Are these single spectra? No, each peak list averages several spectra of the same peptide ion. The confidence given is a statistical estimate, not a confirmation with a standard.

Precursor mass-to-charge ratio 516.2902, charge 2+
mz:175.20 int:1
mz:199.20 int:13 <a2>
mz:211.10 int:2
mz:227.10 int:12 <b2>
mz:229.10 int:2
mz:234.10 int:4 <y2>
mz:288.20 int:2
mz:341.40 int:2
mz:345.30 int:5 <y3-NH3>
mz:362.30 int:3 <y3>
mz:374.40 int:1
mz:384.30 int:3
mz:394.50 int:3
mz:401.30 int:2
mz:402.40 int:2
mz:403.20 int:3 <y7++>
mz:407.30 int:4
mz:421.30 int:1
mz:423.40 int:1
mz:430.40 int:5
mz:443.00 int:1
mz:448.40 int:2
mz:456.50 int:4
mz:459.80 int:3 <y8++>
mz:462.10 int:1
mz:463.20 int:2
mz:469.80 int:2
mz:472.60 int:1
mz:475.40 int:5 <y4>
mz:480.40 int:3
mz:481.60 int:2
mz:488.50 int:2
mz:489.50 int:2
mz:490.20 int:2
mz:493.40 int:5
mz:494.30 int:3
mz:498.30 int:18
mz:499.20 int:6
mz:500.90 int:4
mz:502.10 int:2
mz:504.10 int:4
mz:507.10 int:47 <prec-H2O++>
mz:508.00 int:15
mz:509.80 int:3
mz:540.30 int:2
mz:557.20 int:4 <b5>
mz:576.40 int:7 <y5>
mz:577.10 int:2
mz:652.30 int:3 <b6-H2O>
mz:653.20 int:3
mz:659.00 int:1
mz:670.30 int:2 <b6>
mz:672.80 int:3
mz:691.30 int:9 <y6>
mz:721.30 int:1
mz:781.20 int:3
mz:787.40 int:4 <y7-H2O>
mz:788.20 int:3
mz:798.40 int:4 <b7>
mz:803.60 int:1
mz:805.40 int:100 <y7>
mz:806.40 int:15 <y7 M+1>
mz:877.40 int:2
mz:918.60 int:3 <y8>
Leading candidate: LLNDTLQSK
Reliability: near certain
Chemical formula: C44H78N12O16 | Calculated monoisotopic mass: 1030.5659 Da | Share of listed intensity explained: 65% | From protein: AMP deaminase (ada1, P50998) | Position in protein: 108-116 | Taxon: Schizosaccharomyces pombe | Residues whose order the peaks leave open: S8-K9

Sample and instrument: Organism(s): Schizosaccharomyces pombe. Peptide fragmentation: CID. Low-resolution MS/MS; allow 0.5 m/z on fragment masses.